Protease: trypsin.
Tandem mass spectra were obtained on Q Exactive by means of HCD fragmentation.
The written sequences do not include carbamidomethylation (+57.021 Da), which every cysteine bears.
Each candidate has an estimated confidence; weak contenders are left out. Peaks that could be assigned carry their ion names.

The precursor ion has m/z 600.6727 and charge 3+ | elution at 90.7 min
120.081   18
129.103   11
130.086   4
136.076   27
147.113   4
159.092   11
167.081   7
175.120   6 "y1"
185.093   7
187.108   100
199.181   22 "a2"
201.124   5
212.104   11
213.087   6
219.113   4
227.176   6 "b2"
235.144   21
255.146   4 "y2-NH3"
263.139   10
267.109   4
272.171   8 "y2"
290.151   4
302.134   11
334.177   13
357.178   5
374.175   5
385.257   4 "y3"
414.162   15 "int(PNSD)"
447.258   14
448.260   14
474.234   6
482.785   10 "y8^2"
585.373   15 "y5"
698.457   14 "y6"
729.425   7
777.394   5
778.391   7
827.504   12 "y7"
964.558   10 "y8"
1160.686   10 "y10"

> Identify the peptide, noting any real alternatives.
LLPNSDPVHEISIIPR [0.99]

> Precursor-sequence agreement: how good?
The computed m/z is 600.6720; the error is therefore +1.2 ppm.